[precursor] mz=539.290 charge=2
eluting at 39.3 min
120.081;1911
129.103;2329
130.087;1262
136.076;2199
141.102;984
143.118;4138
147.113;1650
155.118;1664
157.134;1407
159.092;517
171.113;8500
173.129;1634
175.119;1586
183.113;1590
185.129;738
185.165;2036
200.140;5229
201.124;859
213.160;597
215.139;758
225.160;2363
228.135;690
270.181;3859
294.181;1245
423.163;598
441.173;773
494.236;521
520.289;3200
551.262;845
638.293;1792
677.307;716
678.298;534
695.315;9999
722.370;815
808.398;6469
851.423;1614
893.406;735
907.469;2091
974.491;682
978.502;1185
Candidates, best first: {"VAVLGSGTMSR": 0.99}
Modified residues: none
Monoisotopic mass: 1076.5648 Da
Measured neutral mass: 1076.565 Da
Cleavage: one end was not made by the enzyme
Explained peaks:
- y7, 695.315
- b2, 171.113
- y8, 808.398
- a2, 143.118
- b3, 270.181
- y9, 907.469
- int. VL-CO, 185.165
- y6, 638.293
- y1, 175.119
- y10, 978.502
- y5, 551.262
- y7-H2O, 677.307
- int. VL, 213.160
- y4, 494.236

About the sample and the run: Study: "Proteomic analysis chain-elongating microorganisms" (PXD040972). Recorded for this sample: organism: Clostridium kluyveri-dominated enrichment culture; material: cell pellet; medium: mineral medium. Proteins were subjected to digestion with trypsin. Spectra from Q Exactive, fragmentation method HCD.